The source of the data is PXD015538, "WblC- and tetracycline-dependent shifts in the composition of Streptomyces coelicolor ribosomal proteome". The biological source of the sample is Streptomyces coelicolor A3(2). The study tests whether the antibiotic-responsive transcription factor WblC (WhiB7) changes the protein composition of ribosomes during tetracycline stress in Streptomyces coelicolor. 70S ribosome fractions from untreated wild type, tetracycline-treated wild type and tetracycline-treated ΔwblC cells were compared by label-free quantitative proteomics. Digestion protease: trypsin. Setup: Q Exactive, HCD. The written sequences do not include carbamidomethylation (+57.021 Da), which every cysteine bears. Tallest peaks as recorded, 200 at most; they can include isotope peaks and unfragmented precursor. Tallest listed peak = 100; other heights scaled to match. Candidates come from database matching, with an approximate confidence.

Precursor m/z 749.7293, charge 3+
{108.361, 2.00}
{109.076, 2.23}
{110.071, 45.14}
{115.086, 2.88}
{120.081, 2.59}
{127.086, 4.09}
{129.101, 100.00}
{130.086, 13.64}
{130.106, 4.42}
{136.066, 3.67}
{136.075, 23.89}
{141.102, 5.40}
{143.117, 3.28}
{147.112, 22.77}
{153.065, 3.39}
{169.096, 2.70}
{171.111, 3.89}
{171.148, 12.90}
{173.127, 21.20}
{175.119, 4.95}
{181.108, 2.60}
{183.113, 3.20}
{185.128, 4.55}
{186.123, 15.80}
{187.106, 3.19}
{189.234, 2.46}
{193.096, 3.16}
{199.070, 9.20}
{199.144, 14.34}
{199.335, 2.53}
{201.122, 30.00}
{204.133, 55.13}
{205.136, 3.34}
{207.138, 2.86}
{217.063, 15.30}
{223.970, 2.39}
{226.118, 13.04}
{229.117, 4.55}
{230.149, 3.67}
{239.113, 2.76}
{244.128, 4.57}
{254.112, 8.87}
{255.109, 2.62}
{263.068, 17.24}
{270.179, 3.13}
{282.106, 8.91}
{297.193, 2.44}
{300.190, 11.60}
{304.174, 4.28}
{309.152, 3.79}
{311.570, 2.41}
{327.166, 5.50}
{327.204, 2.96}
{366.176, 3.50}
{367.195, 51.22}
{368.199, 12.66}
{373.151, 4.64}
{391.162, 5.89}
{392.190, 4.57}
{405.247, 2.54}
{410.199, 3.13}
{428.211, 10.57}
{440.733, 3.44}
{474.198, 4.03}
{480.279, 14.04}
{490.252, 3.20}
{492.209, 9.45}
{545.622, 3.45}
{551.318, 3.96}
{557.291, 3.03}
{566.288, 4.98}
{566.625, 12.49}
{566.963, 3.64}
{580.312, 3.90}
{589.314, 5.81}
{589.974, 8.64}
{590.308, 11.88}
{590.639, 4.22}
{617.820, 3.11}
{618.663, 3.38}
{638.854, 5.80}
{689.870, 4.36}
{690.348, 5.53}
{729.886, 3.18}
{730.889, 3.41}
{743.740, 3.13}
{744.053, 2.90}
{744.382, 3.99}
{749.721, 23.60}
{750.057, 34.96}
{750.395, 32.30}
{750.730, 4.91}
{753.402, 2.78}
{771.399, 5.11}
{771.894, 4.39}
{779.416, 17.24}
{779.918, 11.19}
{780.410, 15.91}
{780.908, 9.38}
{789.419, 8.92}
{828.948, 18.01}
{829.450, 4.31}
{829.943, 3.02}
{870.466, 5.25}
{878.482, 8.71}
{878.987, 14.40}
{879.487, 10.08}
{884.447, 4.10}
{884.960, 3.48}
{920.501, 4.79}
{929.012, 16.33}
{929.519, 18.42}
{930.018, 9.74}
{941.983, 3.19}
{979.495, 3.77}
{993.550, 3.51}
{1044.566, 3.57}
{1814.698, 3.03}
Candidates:
* M[+15.9949]DKTVVVAVEDRVTHALYGK (prob. 99%)
PTMs: oxidation on M1; Mass error: -3.0 ppm; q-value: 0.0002; Protein: Small ribosomal subunit protein uS17 (rpsQ, Q9L0D1)
Fragment ions: 110.07 -> immonium H | 129.10 -> y1-H2O | 130.09 -> y1-NH3 | 130.11 -> y1-H2O M+1 | 136.08 -> immonium Y | 143.12 -> internal-VA-CO | 147.11 -> y1 | 171.11 -> internal-VA | 171.15 -> internal-VV-CO | 173.13 -> internal-TV-CO | 183.11 -> internal-TV-H2O | 185.13 -> internal-AL | 186.12 -> y2-H2O | 187.11 -> y2-NH3 | 199.07 -> b2-CH4SO | 199.14 -> internal-VV | 201.12 -> internal-TV | 204.13 -> y2 | 205.14 -> y2 M+1 | 229.12 -> internal-VE | 230.15 -> internal-KT | 239.11 -> internal-TH | 244.13 -> internal-DK | 263.07 -> b2 | 270.18 -> internal-VVA | 300.19 -> internal-TVV | 327.17 -> b3-CH4SO | 367.20 -> y3 | 368.20 -> y3 M+1 | 373.15 -> b3-H2O | 391.16 -> b3 | 428.21 -> b4-CH4SO | 474.20 -> b4-H2O | 480.28 -> y4 | 492.21 -> b4 | 551.32 -> y5 | 580.31 -> y10²⁺ | 690.35 -> b6 | 729.89 -> b13²⁺ | 744.05 -> prec-NH3³⁺ | 744.38 -> prec-NH3³⁺ M+1 | 771.40 -> b7-H2O | 779.42 -> y14²⁺ | 779.92 -> y14²⁺ M+1 | 789.42 -> b7 | 828.95 -> y15²⁺ | 829.45 -> y15²⁺ M+1 | 870.47 -> y8-H2O | 878.48 -> y16²⁺ | 878.99 -> y16²⁺ M+1 | 879.49 -> y16²⁺ M+2 | 884.45 -> b16²⁺ | 920.50 -> y17-NH3²⁺ | 929.01 -> y17²⁺ | 929.52 -> y17²⁺ M+1 | 930.02 -> y17²⁺ M+2